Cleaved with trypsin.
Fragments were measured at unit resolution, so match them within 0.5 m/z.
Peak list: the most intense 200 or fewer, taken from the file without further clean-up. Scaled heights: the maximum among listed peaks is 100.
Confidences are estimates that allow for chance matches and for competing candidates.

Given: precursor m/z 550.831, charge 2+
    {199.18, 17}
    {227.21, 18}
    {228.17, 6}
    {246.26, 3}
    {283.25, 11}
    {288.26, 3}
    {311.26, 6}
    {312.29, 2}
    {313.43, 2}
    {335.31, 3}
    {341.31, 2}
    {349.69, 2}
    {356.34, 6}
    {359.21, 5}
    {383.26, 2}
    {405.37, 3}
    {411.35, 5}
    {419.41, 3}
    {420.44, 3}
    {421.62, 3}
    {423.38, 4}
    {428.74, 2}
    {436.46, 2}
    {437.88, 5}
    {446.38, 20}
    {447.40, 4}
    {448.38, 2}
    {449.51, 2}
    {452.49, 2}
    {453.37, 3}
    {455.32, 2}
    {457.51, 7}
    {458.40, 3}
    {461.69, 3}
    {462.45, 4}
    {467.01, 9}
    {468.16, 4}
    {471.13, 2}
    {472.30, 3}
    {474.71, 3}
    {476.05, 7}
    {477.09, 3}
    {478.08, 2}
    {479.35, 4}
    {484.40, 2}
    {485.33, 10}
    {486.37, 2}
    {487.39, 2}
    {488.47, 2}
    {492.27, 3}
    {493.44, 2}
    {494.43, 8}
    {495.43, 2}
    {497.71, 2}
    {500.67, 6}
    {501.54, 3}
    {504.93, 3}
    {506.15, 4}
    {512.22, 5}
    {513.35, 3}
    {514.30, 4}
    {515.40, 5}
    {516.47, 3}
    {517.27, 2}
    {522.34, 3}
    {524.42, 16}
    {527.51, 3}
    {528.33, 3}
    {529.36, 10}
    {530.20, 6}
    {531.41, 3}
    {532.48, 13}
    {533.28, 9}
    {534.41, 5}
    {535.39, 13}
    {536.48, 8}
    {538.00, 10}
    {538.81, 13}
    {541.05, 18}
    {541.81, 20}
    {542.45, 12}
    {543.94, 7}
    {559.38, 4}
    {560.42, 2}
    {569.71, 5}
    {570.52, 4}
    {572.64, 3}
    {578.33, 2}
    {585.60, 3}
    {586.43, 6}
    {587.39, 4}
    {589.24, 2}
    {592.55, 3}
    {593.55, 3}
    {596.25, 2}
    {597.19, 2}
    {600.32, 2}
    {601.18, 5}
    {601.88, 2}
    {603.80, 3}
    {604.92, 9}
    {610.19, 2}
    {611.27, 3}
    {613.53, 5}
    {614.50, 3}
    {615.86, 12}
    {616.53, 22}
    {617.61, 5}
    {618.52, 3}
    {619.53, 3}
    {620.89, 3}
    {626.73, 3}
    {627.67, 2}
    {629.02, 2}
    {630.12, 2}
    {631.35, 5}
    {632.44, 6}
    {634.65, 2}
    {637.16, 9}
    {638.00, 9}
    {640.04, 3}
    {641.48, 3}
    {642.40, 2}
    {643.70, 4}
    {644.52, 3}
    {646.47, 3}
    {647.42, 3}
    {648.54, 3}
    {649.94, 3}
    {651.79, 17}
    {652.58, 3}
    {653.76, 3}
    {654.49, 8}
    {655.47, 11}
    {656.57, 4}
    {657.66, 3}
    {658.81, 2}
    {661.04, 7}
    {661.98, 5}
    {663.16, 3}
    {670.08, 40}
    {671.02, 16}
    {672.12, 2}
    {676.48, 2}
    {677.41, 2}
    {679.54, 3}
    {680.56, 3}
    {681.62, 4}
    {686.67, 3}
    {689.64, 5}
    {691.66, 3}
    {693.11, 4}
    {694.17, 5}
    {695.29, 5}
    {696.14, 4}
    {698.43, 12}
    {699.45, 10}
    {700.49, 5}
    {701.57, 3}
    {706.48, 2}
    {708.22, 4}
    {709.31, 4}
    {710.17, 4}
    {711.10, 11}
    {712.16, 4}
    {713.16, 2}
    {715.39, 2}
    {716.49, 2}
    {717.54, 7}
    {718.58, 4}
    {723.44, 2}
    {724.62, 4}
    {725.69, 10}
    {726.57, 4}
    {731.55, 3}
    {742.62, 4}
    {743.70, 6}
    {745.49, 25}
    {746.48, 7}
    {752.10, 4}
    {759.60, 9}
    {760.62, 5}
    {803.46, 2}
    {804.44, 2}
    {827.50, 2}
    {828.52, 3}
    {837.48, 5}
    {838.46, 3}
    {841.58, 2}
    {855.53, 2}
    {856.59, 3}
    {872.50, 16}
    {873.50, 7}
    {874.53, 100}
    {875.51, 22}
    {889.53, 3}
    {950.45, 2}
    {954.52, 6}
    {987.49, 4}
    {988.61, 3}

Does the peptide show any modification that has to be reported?
No.

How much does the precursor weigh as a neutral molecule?
Neutral mass = 2 × (m/z − 1.00728) = 1099.647 Da.

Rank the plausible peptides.
LLEEGISIVK
ID confidence: 0.99

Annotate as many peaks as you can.
199.18 (a2), 227.21 (b2), 246.26 (y2), 446.38 (y4), 447.40 (y4 isotope), 485.33 (b4), 486.37 (b4 isotope), 494.43 (y9++), 524.42 (b5-H2O), 541.81 (precursor-H2O++), 616.53 (y6), 617.61 (y6 isotope), 655.47 (b6), 656.57 (b6 isotope), 745.49 (y7), 746.48 (y7 isotope), 855.53 (b8), 874.53 (y8), 875.51 (y8 isotope)

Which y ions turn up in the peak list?
y2, y4, y6, y7, y8 and y9.

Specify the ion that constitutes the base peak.
m/z 874.53, ion y8, the last 8 residues (EEGISIVK), charge 1+.

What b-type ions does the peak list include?
b2, b4, b6 and b8.

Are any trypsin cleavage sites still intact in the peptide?
The peptide contains none.